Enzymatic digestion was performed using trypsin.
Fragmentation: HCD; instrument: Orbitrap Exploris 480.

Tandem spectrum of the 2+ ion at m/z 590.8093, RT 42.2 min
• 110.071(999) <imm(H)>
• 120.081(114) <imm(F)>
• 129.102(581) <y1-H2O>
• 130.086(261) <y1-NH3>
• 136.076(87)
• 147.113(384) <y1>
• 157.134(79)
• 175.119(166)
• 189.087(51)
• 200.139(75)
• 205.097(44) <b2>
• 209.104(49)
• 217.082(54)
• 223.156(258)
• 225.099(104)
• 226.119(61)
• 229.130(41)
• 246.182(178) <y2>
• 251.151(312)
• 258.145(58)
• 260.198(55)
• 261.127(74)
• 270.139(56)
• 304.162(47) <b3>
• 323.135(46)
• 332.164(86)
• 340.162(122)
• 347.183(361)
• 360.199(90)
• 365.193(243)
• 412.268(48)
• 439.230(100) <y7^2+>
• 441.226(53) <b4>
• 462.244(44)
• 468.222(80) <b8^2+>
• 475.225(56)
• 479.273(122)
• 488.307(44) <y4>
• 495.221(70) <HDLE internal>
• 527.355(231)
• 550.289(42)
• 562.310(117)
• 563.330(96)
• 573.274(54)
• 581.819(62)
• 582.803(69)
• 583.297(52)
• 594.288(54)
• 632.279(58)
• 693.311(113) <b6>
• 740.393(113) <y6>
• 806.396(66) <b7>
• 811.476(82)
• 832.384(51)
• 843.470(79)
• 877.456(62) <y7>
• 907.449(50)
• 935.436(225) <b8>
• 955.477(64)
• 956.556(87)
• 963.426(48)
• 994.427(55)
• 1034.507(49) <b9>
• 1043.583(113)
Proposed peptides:
- FGVHHDLEVK: 99%
Elemental formula: C54H81N15O15 | Calculated monoisotopic mass: 1179.6037 Da | Error: +0.3 ppm | Intensity explained: 46% | Bond coverage: 7 of 9 | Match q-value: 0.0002